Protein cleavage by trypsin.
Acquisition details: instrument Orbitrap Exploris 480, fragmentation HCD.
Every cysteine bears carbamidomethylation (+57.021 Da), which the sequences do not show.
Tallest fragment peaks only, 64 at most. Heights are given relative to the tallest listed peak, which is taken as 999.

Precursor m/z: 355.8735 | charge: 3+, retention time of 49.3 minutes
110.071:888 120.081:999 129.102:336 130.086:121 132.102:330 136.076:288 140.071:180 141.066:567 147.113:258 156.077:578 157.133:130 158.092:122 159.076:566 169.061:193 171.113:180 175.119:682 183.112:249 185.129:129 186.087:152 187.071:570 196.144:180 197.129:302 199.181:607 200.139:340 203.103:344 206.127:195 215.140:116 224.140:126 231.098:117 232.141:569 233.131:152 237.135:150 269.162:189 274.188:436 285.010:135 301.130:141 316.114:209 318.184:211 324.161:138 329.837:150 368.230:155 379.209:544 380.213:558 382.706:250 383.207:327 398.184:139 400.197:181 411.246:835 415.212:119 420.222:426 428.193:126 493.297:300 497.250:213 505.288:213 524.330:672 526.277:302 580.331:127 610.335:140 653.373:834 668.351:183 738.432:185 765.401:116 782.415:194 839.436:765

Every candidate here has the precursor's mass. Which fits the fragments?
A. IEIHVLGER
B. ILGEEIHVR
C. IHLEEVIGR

The answer is ILGEEIHVR, option B.

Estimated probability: 99%
Fragment matches:
  110.071 Imm-H
  411.246 y3
  653.373 y5
  839.436 y7
  175.119 y1
  524.330 y4
  199.181 a2
  274.188 y2
  420.222 y7++
  382.706 y6-H2O++
  318.184 y5-H2O++
  316.114 internal GEE
  206.127 y3++
  782.415 y6
  158.092 y1-NH3